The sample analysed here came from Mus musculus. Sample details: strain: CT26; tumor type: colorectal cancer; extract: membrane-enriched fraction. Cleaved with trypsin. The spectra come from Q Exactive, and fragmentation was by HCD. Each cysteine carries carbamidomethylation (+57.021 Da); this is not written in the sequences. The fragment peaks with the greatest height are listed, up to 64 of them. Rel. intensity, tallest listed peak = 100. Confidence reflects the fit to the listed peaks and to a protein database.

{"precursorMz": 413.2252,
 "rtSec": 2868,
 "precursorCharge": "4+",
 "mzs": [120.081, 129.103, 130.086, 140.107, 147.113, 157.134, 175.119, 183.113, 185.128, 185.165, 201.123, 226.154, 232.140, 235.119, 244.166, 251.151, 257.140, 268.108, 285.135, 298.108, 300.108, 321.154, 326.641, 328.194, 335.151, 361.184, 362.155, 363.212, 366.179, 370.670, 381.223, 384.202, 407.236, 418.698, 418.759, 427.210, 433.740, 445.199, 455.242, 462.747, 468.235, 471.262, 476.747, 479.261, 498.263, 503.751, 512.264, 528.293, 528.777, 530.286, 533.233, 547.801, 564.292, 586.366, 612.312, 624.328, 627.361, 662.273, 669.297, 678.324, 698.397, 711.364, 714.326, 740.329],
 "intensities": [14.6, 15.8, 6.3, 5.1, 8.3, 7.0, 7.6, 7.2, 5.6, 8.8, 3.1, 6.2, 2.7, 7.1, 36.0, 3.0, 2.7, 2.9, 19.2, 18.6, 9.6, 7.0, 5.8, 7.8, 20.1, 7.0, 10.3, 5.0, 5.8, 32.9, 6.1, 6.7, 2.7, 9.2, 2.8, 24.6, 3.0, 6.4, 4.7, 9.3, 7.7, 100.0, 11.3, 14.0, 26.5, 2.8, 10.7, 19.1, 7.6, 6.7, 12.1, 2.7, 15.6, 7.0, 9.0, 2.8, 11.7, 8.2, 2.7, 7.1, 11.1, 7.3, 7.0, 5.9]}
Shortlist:
- KDSGGSHALVAVFHPK | 0.99
Modified residues: none; Calculated mass: 1648.8685 Da; Cleavages seen: 10 of 15; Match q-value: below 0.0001; Source protein: Cd155 (Pvr, Q91WP1); Location: 68-83; Protein's organism: Mus musculus; Neutral mass: 1648.872 Da; Order not fixed by the main ion series: K1-G5, S6-H7
Peak labels: 244.166 [y2+]; 370.670 [b8++]; 427.210 [b9++]; 335.151 [b7++]; 528.293 [y4+]; 129.103 [y1-H2O+]; 120.081 [imm. F]; 627.361 [y5+]; 476.747 [b10++]; 698.397 [y6+]; 512.264 [b11++]; 362.155 [b8-NH3++]; 418.698 [b9-NH3++]; 147.113 [y1+]; 468.235 [b10-NH3++]; 384.202 [int(VFH)]; 445.199 [b5+]; 130.086 [y1-NH3+]; 226.154 [y2-H2O+]; 381.223 [y3+]; 740.329 [b8+]; 326.641 [b7-NH3++]; 363.212 [y3-H2O+]; 455.242 [int(AVFH)]; 503.751 [b11-NH3++]; 669.297 [b7+]